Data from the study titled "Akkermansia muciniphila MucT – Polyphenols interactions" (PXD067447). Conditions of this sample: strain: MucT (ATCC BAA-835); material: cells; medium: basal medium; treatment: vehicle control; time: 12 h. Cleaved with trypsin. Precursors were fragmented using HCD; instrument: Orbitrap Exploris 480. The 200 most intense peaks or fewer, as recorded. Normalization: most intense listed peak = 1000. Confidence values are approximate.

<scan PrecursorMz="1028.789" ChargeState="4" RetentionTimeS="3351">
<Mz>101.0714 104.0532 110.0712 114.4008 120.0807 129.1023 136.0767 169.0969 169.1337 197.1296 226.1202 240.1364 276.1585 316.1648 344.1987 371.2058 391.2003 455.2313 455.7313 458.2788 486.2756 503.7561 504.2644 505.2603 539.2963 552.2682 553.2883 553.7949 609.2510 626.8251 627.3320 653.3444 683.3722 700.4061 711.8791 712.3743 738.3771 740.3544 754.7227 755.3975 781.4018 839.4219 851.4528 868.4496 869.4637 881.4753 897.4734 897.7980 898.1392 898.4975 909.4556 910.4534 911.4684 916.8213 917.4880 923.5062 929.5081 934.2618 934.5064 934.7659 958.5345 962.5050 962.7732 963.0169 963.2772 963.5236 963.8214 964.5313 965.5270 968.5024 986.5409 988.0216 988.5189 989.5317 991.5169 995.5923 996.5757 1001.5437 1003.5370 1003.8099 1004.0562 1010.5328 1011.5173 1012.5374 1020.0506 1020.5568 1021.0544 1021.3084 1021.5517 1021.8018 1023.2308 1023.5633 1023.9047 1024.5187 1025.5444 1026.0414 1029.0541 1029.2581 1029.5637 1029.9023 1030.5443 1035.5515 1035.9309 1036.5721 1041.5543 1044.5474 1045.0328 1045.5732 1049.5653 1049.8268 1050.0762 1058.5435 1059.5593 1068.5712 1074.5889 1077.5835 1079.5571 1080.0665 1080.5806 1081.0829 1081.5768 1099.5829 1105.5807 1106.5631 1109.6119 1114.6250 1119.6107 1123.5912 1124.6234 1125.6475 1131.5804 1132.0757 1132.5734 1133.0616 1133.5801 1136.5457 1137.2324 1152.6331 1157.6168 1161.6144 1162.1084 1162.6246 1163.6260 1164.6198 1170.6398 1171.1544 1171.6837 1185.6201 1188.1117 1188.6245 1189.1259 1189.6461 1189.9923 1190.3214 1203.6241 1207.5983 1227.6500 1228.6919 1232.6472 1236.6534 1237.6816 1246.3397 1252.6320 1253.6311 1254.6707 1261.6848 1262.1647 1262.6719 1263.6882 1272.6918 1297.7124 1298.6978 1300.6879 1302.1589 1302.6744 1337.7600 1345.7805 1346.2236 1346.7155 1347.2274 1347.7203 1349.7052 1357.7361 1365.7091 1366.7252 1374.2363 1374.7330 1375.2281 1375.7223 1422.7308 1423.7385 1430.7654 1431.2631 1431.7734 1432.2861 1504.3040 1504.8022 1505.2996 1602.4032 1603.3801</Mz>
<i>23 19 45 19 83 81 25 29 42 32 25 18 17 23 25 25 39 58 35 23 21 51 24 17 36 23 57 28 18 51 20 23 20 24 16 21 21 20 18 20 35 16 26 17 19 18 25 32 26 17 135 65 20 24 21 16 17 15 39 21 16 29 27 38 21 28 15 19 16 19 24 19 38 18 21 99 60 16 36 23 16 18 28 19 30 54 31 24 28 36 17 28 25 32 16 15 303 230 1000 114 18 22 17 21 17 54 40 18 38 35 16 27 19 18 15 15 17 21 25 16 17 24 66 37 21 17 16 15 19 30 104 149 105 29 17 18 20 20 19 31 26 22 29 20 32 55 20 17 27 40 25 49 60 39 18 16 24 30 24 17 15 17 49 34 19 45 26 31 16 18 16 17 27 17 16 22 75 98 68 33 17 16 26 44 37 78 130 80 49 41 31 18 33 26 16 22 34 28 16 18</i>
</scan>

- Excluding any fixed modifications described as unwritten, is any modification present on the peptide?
  No.

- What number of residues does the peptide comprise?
  Peptide length = 37 residues.

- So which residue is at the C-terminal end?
  Glutamate, i.e. E.

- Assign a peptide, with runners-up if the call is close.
  DRVPANQQPVFIGPAFLPEIHAAEDVHQAILSVFEKE (0.99)

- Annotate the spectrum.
  1132.0757 is y20^2 13C; 909.4556 is b8; 1132.5734 is y20^2 13C2; 1131.5804 is y20^2; 120.0807 is immonium F; 1105.5807 is b10; 910.4534 is b8 13C; 455.2313 is b8^2; 553.2883 is b10^2; 503.7561 is b9^2; 626.8251 is b11^2; 1252.6320 is b11; 110.0712 is immonium H; 1365.7091 is b12; 1422.7308 is b13; 391.2003 is b7^2; 539.2963 is b5; 455.7313 is b8^2 13C; 781.4018 is b7; 1253.6311 is b11 13C; 1504.8022 is y27^2 13C; 1431.2631 is y26^2 13C; 1024.5187 is p-17^4; 1423.7385 is b13 13C; 1163.6260 is y10; 1505.2996 is y27^2 13C2; 553.7949 is b10^2 13C; 1188.1117 is y21^2; 1300.6879 is y11; 1431.7734 is y26^2 13C2; 851.4528 is y7; 371.2058 is b3; 897.4734 is y24^3; 344.1987 is internal-PVF; 226.1202 is b4-17^2; 653.3444 is b6; 552.2682 is y4; 316.1648 is internal-PAF; 101.0714 is immonium Q; 1504.3040 is y27^2; 1035.5515 is y9; 917.4880 is b17-17^2; 738.3771 is y6; 712.3743 is b13^2 13C; 627.3320 is b11^2 13C; 1164.6198 is y10 13C; 683.3722 is b12^2; 869.4637 is b16^2; 1030.5443 is b19-17^2; 754.7227 is y20^3; 1068.5712 is y29^3; 1430.7654 is y26^2; 276.1585 is y2; 1236.6534 is b34^3; 1432.2861 is y26^2 13C3; 711.8791 is b13^2; 1077.5835 is a10

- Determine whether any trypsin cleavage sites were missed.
  Number missed: 2, directly after R2 and K36.

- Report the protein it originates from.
  Type I phosphodiesterase/nucleotide pyrophosphatase (Amuc_0396, B2UNC3), residues 435 to 471.